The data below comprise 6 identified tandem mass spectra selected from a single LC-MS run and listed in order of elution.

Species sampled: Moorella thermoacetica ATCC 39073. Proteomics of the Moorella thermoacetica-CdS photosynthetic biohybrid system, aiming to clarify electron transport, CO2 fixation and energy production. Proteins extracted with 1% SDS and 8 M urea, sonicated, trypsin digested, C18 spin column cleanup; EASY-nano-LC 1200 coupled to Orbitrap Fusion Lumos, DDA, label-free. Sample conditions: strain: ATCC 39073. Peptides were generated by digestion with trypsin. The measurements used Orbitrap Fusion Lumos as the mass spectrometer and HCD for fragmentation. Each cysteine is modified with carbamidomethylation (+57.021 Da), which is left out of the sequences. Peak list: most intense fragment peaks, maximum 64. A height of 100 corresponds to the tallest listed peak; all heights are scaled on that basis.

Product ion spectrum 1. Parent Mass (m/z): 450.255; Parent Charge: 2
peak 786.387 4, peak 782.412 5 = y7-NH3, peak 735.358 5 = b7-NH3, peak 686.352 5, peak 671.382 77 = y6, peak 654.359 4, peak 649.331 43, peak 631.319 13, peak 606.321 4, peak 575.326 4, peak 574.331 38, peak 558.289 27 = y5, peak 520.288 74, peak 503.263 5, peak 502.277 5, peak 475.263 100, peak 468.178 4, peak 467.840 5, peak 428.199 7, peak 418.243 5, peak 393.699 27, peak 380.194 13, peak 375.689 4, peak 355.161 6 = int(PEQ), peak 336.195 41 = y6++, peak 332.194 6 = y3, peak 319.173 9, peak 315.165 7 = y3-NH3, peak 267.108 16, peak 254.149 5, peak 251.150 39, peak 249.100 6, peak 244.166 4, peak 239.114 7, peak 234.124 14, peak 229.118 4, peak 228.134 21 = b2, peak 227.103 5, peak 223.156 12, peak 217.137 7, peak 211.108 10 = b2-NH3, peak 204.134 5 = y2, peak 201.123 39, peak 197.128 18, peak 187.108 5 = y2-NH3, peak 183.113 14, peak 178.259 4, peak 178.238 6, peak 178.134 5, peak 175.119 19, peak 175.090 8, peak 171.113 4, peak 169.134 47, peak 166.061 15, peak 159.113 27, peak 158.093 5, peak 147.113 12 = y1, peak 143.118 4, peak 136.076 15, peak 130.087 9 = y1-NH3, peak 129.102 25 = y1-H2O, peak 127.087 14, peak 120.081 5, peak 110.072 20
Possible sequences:
* VQLPEQGK at M+1, probability 98%

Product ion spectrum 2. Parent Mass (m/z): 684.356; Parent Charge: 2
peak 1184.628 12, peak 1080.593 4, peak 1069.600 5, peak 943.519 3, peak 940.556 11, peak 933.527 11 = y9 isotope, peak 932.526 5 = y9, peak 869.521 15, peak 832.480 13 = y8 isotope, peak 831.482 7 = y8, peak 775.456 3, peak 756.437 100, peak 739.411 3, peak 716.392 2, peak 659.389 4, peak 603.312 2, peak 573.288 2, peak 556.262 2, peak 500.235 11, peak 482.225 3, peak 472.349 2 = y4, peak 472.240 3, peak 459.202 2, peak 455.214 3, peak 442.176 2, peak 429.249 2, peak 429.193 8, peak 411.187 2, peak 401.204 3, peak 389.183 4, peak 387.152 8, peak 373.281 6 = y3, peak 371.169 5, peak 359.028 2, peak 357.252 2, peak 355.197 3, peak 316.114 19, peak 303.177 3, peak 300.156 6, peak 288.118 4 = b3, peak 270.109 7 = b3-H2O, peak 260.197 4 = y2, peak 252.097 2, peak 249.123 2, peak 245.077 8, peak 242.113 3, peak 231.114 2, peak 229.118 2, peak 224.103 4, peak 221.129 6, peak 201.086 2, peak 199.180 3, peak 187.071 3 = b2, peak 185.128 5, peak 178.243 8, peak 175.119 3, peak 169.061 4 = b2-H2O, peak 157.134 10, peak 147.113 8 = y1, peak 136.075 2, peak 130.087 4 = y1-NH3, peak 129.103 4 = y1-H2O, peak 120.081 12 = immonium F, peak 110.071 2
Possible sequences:
* EGTFTGGNMVLIK at M+1, probability 99%

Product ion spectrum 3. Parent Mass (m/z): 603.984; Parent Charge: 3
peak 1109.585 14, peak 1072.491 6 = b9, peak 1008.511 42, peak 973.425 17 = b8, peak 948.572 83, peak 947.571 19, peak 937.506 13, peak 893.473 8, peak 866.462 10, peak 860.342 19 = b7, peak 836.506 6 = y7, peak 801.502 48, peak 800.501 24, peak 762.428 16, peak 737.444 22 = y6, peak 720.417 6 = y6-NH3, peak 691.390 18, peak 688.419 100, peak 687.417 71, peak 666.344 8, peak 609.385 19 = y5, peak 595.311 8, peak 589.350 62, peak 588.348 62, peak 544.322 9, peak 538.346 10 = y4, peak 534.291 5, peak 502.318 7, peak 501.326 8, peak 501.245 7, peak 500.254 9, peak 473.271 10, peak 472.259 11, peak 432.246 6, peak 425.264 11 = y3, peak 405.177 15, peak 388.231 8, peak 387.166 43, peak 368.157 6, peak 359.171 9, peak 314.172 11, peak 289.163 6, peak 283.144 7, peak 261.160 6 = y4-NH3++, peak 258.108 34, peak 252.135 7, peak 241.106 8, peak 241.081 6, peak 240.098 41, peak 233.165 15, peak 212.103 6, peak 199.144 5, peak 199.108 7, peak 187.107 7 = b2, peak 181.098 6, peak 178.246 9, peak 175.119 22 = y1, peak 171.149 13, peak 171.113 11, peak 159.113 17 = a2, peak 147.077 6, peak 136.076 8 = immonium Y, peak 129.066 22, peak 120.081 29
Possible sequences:
* SVDEHYEIVQALLHR at M+1, probability 90%

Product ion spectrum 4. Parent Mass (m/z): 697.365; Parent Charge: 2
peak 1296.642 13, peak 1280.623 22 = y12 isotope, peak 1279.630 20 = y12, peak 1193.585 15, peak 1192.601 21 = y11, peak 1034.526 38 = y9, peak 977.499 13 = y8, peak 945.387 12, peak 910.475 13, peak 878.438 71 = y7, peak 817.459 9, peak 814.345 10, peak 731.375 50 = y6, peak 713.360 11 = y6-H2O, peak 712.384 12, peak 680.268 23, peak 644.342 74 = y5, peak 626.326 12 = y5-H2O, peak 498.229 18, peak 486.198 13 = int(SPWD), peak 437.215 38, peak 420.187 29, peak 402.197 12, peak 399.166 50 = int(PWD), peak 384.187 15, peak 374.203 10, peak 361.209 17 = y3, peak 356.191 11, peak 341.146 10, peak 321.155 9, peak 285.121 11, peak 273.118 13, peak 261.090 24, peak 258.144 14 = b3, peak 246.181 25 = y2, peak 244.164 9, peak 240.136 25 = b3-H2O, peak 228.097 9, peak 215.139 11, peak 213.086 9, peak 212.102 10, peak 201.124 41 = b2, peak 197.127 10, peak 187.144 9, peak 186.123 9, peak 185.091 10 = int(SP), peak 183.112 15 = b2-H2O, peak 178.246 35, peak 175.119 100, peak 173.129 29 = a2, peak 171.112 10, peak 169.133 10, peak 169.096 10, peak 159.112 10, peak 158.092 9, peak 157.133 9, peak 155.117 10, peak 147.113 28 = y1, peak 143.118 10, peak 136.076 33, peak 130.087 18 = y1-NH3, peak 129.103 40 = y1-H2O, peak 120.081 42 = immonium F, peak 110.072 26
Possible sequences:
* ISGTGVFSPWDVK at M+1, probability 99%

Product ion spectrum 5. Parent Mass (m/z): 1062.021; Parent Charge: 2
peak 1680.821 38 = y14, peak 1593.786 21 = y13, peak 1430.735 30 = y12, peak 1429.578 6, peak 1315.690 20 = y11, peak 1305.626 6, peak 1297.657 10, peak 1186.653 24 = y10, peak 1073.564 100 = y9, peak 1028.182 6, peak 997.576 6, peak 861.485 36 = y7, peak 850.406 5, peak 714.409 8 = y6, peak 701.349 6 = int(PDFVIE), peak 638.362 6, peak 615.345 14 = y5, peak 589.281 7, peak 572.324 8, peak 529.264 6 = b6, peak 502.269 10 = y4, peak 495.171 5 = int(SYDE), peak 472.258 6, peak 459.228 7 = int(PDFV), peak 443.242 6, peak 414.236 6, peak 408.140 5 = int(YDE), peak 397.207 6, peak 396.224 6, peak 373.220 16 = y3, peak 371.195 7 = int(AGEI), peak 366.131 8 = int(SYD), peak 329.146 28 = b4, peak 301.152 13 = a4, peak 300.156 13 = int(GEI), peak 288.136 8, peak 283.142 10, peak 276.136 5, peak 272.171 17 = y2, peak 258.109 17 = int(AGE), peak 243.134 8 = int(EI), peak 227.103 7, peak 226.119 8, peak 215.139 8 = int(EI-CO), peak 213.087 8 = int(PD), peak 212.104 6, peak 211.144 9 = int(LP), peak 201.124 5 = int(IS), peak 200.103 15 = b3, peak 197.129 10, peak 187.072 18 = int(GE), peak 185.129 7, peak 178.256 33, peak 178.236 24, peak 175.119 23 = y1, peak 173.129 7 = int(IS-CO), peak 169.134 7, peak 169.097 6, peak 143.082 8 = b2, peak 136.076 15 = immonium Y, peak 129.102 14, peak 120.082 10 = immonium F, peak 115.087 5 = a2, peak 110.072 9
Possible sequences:
* AAGEISYDELPDFVIETPR at M+1, probability 99%

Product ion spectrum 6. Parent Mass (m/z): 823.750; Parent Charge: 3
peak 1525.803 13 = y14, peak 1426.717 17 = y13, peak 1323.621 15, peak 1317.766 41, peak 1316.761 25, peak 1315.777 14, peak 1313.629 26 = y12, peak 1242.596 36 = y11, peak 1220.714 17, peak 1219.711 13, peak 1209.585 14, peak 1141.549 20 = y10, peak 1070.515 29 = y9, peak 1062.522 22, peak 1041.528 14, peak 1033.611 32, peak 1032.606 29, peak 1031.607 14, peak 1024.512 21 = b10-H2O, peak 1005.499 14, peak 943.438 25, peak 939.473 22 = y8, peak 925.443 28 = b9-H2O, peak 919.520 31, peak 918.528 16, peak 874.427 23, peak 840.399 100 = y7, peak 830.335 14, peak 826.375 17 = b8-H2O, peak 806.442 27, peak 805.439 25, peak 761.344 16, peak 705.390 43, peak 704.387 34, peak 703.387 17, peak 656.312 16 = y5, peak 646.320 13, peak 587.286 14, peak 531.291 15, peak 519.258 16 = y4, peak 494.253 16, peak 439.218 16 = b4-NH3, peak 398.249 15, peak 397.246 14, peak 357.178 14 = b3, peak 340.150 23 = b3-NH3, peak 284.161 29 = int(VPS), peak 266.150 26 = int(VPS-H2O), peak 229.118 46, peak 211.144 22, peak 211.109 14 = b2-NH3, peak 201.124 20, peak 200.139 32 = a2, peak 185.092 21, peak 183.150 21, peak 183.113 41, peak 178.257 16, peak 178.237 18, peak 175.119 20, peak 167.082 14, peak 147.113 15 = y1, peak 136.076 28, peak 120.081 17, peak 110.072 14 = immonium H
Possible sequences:
* QVEVAADMVVLATAMVPSHGWEK at M+1, probability 99%